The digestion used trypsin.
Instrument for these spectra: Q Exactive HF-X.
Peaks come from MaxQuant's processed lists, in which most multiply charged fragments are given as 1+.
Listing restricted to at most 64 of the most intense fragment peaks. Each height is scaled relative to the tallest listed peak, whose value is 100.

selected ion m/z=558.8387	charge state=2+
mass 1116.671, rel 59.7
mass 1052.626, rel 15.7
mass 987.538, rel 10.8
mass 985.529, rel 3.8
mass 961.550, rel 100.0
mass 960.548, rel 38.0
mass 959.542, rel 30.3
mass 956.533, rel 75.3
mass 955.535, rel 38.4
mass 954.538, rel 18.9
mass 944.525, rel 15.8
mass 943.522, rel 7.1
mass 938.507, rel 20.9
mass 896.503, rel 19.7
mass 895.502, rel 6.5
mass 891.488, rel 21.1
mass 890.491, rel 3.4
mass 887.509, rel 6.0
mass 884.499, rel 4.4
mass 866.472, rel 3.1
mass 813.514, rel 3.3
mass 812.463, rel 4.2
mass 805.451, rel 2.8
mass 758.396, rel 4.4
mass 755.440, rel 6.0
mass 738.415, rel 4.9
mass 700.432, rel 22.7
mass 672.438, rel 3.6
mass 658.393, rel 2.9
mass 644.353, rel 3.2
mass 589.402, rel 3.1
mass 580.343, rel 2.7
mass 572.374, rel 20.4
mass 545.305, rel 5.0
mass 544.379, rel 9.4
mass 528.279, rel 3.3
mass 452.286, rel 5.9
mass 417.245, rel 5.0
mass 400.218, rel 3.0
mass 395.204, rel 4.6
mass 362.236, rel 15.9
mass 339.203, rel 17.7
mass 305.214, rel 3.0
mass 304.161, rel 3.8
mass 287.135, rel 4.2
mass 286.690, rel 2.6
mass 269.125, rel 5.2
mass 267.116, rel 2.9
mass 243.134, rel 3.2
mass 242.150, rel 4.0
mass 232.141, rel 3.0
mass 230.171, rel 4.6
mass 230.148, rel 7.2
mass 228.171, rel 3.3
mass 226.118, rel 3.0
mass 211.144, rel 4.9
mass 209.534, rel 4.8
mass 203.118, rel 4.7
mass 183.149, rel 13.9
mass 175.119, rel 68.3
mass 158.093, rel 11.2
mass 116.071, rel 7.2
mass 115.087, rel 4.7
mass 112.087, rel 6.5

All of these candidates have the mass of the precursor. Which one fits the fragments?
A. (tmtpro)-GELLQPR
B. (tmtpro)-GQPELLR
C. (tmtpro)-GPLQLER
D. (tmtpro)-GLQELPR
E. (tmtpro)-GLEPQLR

Option C. b and y ions matched in the spectrum: 3 for A, 3 for B, 10 for C, 3 for D and 3 for E.

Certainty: 0.99
Ion assignments: 175.12 [y1+], 1116.67 [p+], 700.43 [b4+], 572.37 [b3+], 339.20 [int. PLQ], 362.24 [b1+], 158.09 [y1-NH3+], 544.38 [a3+], 112.09 [immonium R-NH3], 755.44 [y6+], 452.29 [int. PLQL], 545.31 [y4+], 417.25 [y3+], 738.42 [y6-NH3+], 287.14 [y2-NH3+], 304.16 [y2+], 672.44 [a4+], 528.28 [y4-NH3+], 813.51 [b5+], 305.21 [cleaved tag], 400.22 [y3-NH3+], 658.39 [y5+]